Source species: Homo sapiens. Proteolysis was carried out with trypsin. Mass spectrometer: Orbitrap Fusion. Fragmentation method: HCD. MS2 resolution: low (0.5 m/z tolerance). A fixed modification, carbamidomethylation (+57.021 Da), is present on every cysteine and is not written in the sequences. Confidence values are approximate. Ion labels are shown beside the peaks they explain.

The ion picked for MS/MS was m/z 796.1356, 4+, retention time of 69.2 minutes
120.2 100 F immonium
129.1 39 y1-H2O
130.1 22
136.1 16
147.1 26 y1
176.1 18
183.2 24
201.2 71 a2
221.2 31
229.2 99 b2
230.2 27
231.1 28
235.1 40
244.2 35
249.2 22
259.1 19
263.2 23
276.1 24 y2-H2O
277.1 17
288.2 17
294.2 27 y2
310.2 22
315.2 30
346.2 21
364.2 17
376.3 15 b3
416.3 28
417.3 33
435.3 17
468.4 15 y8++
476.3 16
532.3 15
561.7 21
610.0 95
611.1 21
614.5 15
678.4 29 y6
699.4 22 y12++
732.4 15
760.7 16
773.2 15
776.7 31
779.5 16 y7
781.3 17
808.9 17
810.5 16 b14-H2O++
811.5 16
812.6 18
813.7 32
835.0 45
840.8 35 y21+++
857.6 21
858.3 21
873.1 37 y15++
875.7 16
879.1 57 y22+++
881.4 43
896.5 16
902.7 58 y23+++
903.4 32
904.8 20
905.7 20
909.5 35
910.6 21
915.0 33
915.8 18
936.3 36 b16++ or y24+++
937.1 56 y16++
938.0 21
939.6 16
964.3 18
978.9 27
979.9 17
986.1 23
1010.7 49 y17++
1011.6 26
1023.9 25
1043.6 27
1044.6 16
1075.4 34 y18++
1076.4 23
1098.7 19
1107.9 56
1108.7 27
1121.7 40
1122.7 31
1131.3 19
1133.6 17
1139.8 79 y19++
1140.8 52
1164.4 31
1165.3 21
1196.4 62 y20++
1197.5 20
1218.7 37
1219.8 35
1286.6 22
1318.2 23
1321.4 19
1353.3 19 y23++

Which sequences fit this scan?
1. IDFTADQIEEFKEAFSLFDRTPTGEM(+15.99)K, confident

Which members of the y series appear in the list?
y1, y2, y6, y7, y8, y12, y15, y16, y17, y18, y19, y20, y21, y22 and y23.

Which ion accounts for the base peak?
The m/z 120.2 peak is F immonium, meaning the immonium ion of phenylalanine.

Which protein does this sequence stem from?
Myosin light chain 4 (MYL4, P12829), residues 46 to 72.